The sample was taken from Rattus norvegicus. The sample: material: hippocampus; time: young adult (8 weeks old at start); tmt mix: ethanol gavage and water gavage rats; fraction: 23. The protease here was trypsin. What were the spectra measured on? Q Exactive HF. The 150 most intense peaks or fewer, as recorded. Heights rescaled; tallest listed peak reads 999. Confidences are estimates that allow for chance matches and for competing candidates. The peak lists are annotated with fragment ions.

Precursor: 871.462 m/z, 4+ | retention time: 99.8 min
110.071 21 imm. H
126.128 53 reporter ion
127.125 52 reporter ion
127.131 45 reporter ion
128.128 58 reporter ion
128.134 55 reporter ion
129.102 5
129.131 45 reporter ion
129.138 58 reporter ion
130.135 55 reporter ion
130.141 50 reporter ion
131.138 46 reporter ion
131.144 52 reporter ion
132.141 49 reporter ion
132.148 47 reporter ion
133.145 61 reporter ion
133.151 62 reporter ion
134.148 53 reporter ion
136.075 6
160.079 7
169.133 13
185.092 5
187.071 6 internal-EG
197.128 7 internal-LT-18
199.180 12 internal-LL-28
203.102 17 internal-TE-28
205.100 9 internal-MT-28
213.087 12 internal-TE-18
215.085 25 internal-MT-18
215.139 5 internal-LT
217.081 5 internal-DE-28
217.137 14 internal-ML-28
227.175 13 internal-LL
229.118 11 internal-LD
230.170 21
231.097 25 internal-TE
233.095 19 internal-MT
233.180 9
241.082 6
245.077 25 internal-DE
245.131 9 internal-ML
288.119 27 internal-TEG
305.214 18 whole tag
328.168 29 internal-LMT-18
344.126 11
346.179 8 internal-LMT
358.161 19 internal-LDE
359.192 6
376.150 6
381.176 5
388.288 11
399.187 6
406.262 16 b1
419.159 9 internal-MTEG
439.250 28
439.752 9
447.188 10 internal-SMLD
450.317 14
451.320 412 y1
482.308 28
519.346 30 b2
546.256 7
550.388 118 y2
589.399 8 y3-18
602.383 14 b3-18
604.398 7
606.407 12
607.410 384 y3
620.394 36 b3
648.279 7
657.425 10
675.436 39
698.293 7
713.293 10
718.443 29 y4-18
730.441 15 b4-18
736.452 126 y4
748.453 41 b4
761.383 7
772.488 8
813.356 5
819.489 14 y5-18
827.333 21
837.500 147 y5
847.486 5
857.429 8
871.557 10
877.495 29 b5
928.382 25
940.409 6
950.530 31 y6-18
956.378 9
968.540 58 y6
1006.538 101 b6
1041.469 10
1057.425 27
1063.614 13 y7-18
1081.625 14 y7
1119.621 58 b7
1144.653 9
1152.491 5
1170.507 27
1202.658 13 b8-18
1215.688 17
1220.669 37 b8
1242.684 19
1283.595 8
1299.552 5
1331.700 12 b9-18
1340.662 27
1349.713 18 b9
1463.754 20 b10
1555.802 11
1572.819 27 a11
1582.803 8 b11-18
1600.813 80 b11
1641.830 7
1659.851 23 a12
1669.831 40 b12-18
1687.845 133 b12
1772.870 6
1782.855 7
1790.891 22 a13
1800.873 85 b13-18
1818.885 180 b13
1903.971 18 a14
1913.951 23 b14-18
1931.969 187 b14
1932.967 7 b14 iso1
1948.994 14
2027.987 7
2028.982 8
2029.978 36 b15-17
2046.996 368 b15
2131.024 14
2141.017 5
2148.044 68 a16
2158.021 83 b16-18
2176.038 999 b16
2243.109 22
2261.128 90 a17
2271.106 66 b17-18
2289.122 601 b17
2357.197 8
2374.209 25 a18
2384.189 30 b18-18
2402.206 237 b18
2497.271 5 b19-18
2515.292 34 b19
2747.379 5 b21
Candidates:
* [+304.2071]-TLTQEEITENHSMLDELLLMTEGVK[+304.2071]: very strong
Mods: a TMTpro tag on the N-terminus and a TMTpro tag on K25
Formula: C138[13C]14H254N32[15N]4O51S2
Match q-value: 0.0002
Protein: Ras-specific guanine nucleotide-releasing factor 1 (Rasgrf1, P28818)
Taxon: Rattus norvegicus
Order not fixed by the main ion series: none